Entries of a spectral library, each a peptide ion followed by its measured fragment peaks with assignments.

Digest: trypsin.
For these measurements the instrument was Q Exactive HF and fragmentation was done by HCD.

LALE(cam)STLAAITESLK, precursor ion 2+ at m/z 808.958
- (101.071, 9.1%)
- (102.055, 5.0%) imm(E)
- (120.080, 20.3%)
- (127.050, 7.5%)
- (129.102, 16.7%) y1-H2O
- (130.086, 7.0%) y1-NH3
- (136.075, 15.4%)
- (141.065, 10.7%)
- (143.117, 12.0%)
- (145.060, 13.5%)
- (147.112, 16.5%) y1
- (157.133, 36.8%) a2
- (159.076, 100.0%)
- (159.090, 4.2%)
- (169.096, 4.0%)
- (169.133, 6.2%)
- (173.128, 3.9%)
- (175.118, 9.7%)
- (183.148, 4.0%)
- (184.107, 4.9%)
- (185.128, 85.6%) b2
- (185.163, 4.1%)
- (197.127, 11.7%)
- (199.107, 7.2%)
- (201.122, 8.5%)
- (215.138, 7.5%)
- (219.174, 9.0%)
- (226.118, 4.6%)
- (228.133, 4.6%)
- (229.117, 4.6%)
- (242.148, 4.7%)
- (244.128, 85.2%)
- (253.190, 7.6%)
- (254.112, 4.1%)
- (254.149, 5.3%)
- (256.091, 7.5%)
- (256.163, 3.8%) internal LAA
- (260.195, 5.9%) y2
- (268.165, 4.9%) internal TLA-H2O
- (272.122, 32.6%)
- (272.159, 26.2%)
- (274.102, 4.1%)
- (284.159, 6.4%)
- (286.174, 4.0%) internal TLA
- (298.211, 22.0%) b3
- (300.119, 4.7%)
- (300.153, 37.1%)
- (310.692, 4.3%)
- (312.153, 4.4%)
- (325.148, 3.9%)
- (326.171, 7.1%)
- (343.160, 13.1%)
- (347.228, 15.3%) y3
- (353.180, 3.9%) internal ALE(cam)-H2O
- (355.196, 5.1%)
- (357.176, 3.9%)
- (366.225, 3.9%)
- (367.231, 4.7%)
- (369.175, 4.5%) internal LE(cam)S-H2O
- (371.191, 21.2%) internal ALE(cam)
- (379.235, 6.8%)
- (387.186, 6.9%) internal LE(cam)S
- (397.243, 4.3%)
- (399.183, 6.0%)
- (400.181, 10.3%)
- (413.197, 7.2%)
- (422.260, 4.1%)
- (426.233, 5.3%)
- (444.243, 4.5%)
- (456.282, 5.2%)
- (470.221, 5.0%)
- (476.270, 9.2%) y4
- (480.243, 7.9%)
- (484.283, 8.5%)
- (516.819, 4.7%)
- (541.261, 4.3%)
- (555.274, 3.9%)
- (557.322, 4.5%)
- (559.339, 4.3%)
- (577.316, 29.1%) y5
- (636.332, 4.2%)
- (651.348, 4.0%) y12-H2O++
- (690.401, 15.9%) y6
- (714.451, 6.2%)
- (735.961, 4.0%)
- (743.380, 4.9%)
- (761.437, 26.9%) y7
- (793.447, 5.3%)
- (832.474, 44.1%) y8
- (945.558, 20.4%) y9
- (989.558, 18.0%)
- (1046.605, 24.4%) y10
- (1104.586, 11.9%)
- (1115.622, 5.1%) y11-H2O
- (1133.636, 66.8%) y11
- (1244.654, 4.6%)
- (1274.703, 6.0%)
- (1319.701, 19.6%) y12
- (1345.738, 7.3%)
- (1432.766, 4.2%)
Estimated probability: 90%

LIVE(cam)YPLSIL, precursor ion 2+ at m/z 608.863
- (101.071, 13.3%)
- (102.055, 13.6%)
- (112.076, 10.8%)
- (120.081, 64.8%)
- (129.102, 33.1%)
- (130.065, 9.1%)
- (130.086, 12.2%)
- (132.101, 81.9%) y1
- (136.075, 48.0%) imm(Y)
- (138.091, 15.2%)
- (143.117, 28.4%)
- (147.112, 15.2%)
- (157.133, 15.1%)
- (158.092, 10.9%)
- (159.076, 58.0%)
- (169.097, 14.6%)
- (169.132, 10.1%)
- (173.128, 100.0%)
- (175.118, 44.2%)
- (183.111, 8.8%)
- (183.149, 28.9%)
- (185.128, 16.6%)
- (185.164, 11.2%)
- (187.071, 11.2%)
- (197.128, 13.6%)
- (199.180, 100.0%) a2
- (200.139, 10.6%)
- (201.086, 8.7%)
- (201.123, 58.9%)
- (211.143, 32.9%)
- (213.160, 11.2%)
- (227.174, 83.0%) b2
- (228.133, 13.2%)
- (233.128, 9.7%)
- (240.133, 17.2%)
- (242.150, 11.3%)
- (245.185, 45.7%) y2
- (258.144, 13.5%)
- (280.165, 76.5%) internal PLS-H2O
- (286.139, 84.2%)
- (296.195, 12.6%)
- (298.176, 38.5%) internal PLS
- (300.155, 9.1%)
- (310.693, 11.1%)
- (311.170, 9.4%)
- (322.137, 13.4%)
- (326.243, 30.0%) b3
- (332.123, 8.8%)
- (339.204, 8.7%)
- (350.132, 23.6%)
- (355.068, 8.7%)
- (355.554, 12.3%)
- (366.228, 11.3%)
- (375.198, 18.3%)
- (379.235, 12.4%)
- (388.186, 8.7%)
- (390.239, 11.6%)
- (392.578, 17.1%)
- (392.911, 16.8%)
- (393.248, 29.0%)
- (395.265, 10.5%)
- (399.222, 40.8%) internal IVE(cam)
- (401.250, 13.2%)
- (410.244, 9.4%)
- (411.258, 14.1%) internal PLSI
- (413.238, 9.5%)
- (429.602, 14.8%)
- (429.936, 13.2%)
- (438.272, 22.8%)
- (438.609, 18.8%)
- (438.943, 12.6%)
- (443.226, 24.5%)
- (446.942, 22.1%)
- (447.277, 12.1%)
- (449.201, 46.1%) internal VE(cam)Y
- (461.236, 10.9%) internal YPLS
- (463.219, 20.0%)
- (475.297, 25.1%)
- (475.633, 22.1%)
- (475.963, 19.0%)
- (488.283, 9.8%)
- (490.301, 14.4%)
- (512.307, 47.5%) b4
- (524.345, 20.0%) y5-H2O
- (542.353, 16.7%) y5
- (559.318, 26.5%)
- (562.286, 35.6%) internal IVE(cam)Y
- (569.374, 10.9%)
- (576.300, 16.7%)
- (581.326, 16.1%)
- (594.360, 14.6%)
- (600.335, 8.7%)
- (602.364, 9.1%)
- (630.351, 19.4%)
- (642.353, 16.1%)
- (647.376, 21.5%) a5
- (675.369, 68.9%) b5
- (706.356, 12.9%)
- (772.418, 11.7%) b6
- (972.530, 10.8%) b8
Estimated probability: 90%